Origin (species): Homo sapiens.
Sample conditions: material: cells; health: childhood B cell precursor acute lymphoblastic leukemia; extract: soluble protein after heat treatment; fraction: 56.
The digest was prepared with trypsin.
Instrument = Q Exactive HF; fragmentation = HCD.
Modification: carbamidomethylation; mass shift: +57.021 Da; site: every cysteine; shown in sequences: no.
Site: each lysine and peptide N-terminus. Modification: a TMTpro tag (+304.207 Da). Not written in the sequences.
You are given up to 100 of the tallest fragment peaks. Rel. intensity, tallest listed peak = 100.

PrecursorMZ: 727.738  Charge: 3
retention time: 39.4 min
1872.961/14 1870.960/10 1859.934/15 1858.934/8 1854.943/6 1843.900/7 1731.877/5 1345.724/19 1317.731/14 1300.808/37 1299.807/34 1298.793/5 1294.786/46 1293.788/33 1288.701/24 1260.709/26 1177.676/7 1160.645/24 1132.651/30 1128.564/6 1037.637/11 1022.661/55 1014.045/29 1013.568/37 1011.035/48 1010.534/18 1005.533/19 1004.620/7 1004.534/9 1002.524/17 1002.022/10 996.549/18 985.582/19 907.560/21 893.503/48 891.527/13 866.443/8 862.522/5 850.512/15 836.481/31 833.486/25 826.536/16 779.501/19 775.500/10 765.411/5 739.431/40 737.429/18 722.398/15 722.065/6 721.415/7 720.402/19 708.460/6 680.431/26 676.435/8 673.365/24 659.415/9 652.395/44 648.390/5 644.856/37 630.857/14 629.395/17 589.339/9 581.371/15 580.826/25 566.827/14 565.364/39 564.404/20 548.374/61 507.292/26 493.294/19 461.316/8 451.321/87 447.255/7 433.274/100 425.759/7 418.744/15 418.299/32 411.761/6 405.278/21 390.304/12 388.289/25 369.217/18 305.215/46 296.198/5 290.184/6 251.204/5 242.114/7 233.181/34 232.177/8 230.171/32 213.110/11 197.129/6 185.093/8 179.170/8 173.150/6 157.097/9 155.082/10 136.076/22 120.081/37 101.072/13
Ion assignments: 451.321 is y1, 893.503 is y6, 305.215 is intact tag, 652.395 is y3, 739.431 is y4, 565.364 is y2, 644.856 is b7^2, 1013.568 is b5, 120.081 is immonium F, 836.481 is y5, 1132.651 is a6, 1260.709 is a7, 507.292 is b5^2, 580.826 is b6^2, 833.486 is b4-NH3, 673.365 is b8^2, 1288.701 is b7, 1160.645 is b6, 136.076 is immonium Y, 985.582 is a5, 1345.724 is b8, 720.402 is b3-NH3, 996.549 is b5-NH3, 737.429 is b3, 369.217 is b3^2, 850.512 is b4, 418.744 is y5^2, 722.398 is y4-NH3, 1317.731 is a8, 101.072 is immonium Q, 1004.534 is y7-NH3, 461.316 is b1, 425.759 is b4^2, 242.114 is internal-GPS, 721.415 is y4-H2O, 447.255 is y6^2, 722.065 is parent-NH3^3, 765.411 is b10^2
Match: RFELYFQGPSSNK [99%]
PTMs: only the fixed ones
Monoisotopic mass: 2180.1875 Da
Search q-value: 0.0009
Observed mass: 2180.192 Da